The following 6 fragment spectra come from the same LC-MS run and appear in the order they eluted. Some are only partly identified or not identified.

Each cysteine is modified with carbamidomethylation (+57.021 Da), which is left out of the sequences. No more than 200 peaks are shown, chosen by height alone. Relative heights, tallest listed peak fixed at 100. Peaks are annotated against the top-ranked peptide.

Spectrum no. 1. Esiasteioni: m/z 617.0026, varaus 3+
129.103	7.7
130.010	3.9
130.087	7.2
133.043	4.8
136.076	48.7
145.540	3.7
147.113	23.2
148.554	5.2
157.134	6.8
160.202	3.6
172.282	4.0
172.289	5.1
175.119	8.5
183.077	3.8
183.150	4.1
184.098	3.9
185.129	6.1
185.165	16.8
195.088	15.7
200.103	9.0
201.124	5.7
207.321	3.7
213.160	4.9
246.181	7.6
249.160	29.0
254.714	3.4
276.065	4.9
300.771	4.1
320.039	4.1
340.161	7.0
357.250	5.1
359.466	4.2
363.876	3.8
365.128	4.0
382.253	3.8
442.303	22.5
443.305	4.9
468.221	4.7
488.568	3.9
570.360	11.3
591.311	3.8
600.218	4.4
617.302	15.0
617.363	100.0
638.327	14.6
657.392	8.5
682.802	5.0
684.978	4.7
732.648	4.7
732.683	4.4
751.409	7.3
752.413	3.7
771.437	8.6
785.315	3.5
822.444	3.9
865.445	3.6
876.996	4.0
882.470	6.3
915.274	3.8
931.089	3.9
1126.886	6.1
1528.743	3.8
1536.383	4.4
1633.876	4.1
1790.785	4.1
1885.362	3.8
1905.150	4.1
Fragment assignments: y1 at 147.11; y2 at 246.18; y4 at 442.30; y6 at 570.36; y7 at 657.39; y8 at 771.44; b4 at 340.16; b5 at 468.22; b7 at 638.33; b8 at 751.41; b9 at 822.44; y1-H2O at 129.10; y1-NH3 at 130.09; y9-NH3 at 882.47; y4 iso1 at 443.31; b8 iso1 at 752.41
Best hit: GPGQQAVIAQQNSGAPVVK (0.99)
Calculated mass: 1847.9854 Da; Mass error: +0.3 ppm; Backbone bonds with an ion: 11 of 18; Observed mass: 1847.986 Da

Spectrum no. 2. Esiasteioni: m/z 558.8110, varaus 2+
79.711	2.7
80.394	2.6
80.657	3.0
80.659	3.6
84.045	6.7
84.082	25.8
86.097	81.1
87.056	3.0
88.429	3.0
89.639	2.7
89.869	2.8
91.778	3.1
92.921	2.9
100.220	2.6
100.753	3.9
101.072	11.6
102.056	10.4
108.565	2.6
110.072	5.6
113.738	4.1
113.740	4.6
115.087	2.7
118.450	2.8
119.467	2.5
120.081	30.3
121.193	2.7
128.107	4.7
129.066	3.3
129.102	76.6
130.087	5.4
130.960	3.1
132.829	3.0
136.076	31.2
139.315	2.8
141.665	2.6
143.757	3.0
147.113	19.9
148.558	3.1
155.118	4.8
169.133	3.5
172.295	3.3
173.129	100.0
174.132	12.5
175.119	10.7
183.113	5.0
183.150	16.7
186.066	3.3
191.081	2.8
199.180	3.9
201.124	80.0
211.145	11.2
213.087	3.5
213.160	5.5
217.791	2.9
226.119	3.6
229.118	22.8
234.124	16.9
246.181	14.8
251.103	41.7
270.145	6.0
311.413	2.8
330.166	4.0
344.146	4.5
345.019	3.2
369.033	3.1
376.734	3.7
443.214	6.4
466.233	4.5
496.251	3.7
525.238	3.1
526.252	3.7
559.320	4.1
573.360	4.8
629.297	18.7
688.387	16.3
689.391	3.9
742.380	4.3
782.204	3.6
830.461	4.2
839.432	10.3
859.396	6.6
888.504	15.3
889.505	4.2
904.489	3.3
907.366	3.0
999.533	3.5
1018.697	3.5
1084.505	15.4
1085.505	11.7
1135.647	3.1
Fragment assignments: y1 at 147.11; y2 at 246.18; y5 at 573.36; y6 at 688.39; y8 at 888.50; b2 at 229.12; b3 at 330.17; y1-H2O at 129.10; y1-NH3 at 130.09; y9-H2O at 999.53; b5-H2O at 526.25; a2 at 201.12; DDL internal at 344.15; VDDL internal at 443.21; immonium E-H2O at 84.05; immonium K-NH3 at 84.08; immonium L/I at 86.10; immonium E at 102.06; y6 iso1 at 689.39; y8 iso1 at 889.51
Best hit: VETVDDLVVK (0.98)
Calculated mass: 1115.6074 Da; Mass error: +0.0 ppm; Backbone bonds with an ion: 6 of 9; Observed mass: 1115.607 Da

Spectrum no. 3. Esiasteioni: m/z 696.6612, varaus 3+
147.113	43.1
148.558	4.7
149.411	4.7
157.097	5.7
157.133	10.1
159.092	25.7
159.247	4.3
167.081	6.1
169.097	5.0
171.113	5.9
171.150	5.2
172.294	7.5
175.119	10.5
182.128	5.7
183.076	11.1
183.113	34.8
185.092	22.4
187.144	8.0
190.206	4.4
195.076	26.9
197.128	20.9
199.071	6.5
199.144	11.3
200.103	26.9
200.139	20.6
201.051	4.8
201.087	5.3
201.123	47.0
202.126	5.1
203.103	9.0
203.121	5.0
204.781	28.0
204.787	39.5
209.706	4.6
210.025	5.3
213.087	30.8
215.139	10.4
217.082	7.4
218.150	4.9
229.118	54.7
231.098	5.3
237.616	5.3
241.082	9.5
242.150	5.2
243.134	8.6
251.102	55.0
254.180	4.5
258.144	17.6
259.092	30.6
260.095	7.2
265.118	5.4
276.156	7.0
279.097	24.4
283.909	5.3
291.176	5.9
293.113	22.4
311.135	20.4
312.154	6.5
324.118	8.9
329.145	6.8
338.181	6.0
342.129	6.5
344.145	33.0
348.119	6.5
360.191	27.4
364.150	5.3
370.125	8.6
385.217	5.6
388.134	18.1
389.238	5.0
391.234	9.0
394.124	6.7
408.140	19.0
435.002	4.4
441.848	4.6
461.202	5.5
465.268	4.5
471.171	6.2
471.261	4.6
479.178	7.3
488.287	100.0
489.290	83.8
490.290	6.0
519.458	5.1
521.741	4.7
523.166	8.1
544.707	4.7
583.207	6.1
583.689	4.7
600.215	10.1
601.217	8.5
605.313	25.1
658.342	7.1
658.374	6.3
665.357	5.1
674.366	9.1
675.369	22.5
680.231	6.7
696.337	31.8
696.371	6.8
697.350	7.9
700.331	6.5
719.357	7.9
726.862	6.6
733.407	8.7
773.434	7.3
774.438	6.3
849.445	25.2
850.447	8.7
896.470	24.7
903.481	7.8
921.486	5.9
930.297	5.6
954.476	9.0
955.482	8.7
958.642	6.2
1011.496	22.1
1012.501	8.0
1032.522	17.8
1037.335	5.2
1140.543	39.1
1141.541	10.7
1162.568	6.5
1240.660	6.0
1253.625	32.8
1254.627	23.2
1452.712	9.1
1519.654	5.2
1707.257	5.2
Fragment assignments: y1 at 147.11; y2 at 276.16; y3 at 389.24; y5 at 605.31; y6 at 733.41; y7 at 896.47; y8 at 1011.50; y9 at 1140.54; y10 at 1253.63; y12 at 1452.71; y12^2 at 726.86; b2 at 229.12; b3 at 344.15; y2-H2O at 258.14; a2 at 201.12; EAQ-H2O internal at 311.14; EAQ internal at 329.15; YEA internal at 364.15; DDY internal at 394.12; DYE internal at 408.14; DYEA internal at 479.18; DDYE internal at 523.17; a2 iso1 at 202.13; y8 iso1 at 1012.50; y9 iso1 at 1141.54; y10 iso1 at 1254.63
Best hit: IDDYEAQLEDYKSELEK (0.99)
Calculated mass: 2086.9583 Da; Mass error: +1.7 ppm; Backbone bonds with an ion: 12 of 16; Observed mass: 2086.962 Da

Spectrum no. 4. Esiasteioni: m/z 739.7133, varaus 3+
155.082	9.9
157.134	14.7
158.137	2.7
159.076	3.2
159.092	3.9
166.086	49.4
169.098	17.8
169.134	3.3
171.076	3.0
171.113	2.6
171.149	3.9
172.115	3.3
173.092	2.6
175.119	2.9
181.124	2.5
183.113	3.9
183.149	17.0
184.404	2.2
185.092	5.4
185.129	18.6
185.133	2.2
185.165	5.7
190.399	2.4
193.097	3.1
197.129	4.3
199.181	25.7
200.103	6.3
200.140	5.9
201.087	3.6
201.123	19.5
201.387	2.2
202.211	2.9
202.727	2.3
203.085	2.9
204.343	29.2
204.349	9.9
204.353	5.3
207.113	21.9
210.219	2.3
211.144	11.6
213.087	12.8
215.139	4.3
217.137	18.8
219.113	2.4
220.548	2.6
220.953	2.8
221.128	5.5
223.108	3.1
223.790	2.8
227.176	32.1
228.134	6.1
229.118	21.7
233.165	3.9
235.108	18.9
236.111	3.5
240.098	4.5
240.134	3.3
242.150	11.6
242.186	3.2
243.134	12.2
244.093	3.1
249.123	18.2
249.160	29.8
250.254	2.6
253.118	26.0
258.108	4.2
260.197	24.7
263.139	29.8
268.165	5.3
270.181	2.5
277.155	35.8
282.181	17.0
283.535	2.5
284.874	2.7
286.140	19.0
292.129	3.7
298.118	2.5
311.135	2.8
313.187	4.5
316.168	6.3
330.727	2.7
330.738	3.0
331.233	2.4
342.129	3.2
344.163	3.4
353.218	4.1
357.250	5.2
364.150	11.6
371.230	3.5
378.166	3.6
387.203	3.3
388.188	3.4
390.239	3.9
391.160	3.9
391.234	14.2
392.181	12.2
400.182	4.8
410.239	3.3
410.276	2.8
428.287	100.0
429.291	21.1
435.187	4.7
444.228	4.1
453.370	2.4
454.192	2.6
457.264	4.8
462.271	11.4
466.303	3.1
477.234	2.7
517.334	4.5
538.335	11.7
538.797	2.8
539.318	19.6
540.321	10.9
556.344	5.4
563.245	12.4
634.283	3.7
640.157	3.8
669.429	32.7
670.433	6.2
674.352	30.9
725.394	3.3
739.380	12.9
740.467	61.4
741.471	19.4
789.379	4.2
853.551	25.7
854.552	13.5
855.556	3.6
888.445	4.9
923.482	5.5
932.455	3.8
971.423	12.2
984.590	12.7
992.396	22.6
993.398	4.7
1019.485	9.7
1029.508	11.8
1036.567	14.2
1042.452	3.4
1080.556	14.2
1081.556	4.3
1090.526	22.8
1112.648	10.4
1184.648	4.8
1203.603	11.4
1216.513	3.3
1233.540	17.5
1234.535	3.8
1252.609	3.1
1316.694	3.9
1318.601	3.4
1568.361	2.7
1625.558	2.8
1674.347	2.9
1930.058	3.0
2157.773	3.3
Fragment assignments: y2 at 260.20; y5 at 517.33; y8 at 923.48; y9 at 1036.57; y20^2 at 1080.56; b2 at 155.08; b3 at 268.17; b10 at 971.42; y2-H2O at 242.19
Best hit: GPISCGVDANPLLNYESGIIK (0.90)
Calculated mass: 2216.1147 Da; Mass error: +1.5 ppm; Backbone bonds with an ion: 8 of 20; Observed mass: 2216.118 Da

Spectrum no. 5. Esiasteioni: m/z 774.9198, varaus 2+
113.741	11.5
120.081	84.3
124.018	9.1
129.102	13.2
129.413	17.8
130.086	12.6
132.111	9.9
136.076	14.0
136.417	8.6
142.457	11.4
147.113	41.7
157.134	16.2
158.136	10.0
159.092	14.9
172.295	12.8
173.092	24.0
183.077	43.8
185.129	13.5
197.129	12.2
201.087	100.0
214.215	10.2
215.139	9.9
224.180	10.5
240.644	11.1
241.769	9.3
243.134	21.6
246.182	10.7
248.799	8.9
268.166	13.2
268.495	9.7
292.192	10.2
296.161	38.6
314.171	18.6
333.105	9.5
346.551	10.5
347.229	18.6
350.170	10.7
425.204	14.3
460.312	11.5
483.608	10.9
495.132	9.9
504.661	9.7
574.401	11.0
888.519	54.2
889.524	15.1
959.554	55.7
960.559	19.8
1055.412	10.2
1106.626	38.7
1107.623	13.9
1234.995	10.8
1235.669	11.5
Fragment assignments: y1 at 147.11; y2 at 246.18; y3 at 347.23; y4 at 460.31; y7 at 888.52; y8 at 959.55; y9 at 1106.63; y10 at 1235.67; b2 at 201.09; b3 at 314.17; y1-H2O at 129.10; y1-NH3 at 130.09; b2-H2O at 183.08; b3-H2O at 296.16; b4-H2O at 425.20; a2 at 173.09; AI-CO internal at 157.13; AI internal at 185.13; LT-H2O internal at 197.13; LT internal at 215.14; IE internal at 243.13; immonium F at 120.08; immonium W at 159.09; y7 iso1 at 889.52; y8 iso1 at 960.56; y9 iso1 at 1107.62
Best hit: EAIEFAWELLTVK (0.99)
Calculated mass: 1547.8235 Da; Mass error: +1.0 ppm; Backbone bonds with an ion: 9 of 12; Observed mass: 1547.825 Da

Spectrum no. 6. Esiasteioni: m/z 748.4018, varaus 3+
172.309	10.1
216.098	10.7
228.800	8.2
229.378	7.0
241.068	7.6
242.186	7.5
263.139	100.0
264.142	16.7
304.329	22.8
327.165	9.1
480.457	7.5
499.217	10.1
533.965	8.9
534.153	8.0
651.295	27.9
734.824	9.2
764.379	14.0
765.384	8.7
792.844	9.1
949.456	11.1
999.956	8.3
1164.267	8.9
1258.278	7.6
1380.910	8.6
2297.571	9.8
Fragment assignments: y5 at 651.30; y6 at 764.38; y8 at 949.46; b2 at 242.19; y6 iso1 at 765.38
Best hit: KIPGATGDLSQLLNAICCAIK (0.60)
Observed mass: 2242.184 Da

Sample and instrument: Digestion protease: trypsin. Instrument of acquisition: Q Exactive.